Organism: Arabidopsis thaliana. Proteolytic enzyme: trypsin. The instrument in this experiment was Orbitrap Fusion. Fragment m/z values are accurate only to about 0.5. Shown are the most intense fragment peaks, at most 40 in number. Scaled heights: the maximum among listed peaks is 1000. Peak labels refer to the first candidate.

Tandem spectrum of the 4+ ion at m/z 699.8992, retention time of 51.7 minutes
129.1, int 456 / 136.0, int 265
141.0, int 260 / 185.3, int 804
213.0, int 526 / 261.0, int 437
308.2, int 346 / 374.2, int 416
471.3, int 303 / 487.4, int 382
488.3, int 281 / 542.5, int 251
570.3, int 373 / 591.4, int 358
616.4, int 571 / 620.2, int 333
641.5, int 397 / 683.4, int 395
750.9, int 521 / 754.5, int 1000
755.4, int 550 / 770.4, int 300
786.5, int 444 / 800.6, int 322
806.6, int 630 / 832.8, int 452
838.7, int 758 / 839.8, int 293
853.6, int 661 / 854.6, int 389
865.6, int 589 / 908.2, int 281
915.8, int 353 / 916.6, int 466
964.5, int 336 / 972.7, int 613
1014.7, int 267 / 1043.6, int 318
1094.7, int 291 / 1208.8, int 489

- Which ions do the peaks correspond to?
  y1-18 129.1, imm. Y 136.0, a2 185.3, y3 374.2, y4 487.4, b6 591.4, y5 616.4, y13^2+ 750.9, b7 754.5, b7 13C 755.4, y7 786.5, y22^3+ 838.7, b8 853.6, b8 13C 854.6, y15^2+ 865.6, y17^2+ 972.7, y9 1043.6, y19-18^2+ 1094.7, y21^2+ 1208.8

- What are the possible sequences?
  LVAPPLYVLTTQTLDKEQGIEILNK
Match confidence: 99%
Could also be: none in contention

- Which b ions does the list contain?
  b6, b7 and b8.